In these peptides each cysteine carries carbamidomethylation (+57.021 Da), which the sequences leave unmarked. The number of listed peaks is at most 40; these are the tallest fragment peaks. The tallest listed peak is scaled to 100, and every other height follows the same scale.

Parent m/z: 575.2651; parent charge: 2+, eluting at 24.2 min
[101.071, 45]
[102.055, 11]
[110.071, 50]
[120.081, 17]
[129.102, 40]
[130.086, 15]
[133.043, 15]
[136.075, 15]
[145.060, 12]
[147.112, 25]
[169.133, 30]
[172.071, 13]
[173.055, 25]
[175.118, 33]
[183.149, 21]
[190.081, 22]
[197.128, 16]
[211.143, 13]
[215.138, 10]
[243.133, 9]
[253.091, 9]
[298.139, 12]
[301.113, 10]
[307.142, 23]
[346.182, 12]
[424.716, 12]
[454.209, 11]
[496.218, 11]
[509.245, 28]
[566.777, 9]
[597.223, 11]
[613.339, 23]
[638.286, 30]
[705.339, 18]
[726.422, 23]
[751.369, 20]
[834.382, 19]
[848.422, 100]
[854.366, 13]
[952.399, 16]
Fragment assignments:
y1: 175.118
y4: 346.182
y5: 509.245
y6: 638.286
y7: 751.369
y8: 848.422
y8++: 424.716
b2: 173.055
b3: 301.113
a2: 145.060
internal GGG: 172.071
imm(Q): 101.071
imm(E): 102.055
imm(Y): 136.075
Sequences that fit:
1. DGQPLEYGGGR as its M+1 isotope [90%]
Formula: C48H73N15O18
Calculated monoisotopic mass: 1147.5258 Da
Share of listed intensity explained: 43%
Cleavages seen: 7 of 10
Neutral mass: 1148.516 Da (M+1 peak)

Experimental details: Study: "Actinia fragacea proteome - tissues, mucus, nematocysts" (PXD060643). The sample was prepared from Actinia fragacea. Sample details: extract: SDT buffer protein extract, trypsin digest. Proteins were digested with trypsin. Peptides were fragmented with HCD and the spectra were recorded on Q Exactive HF.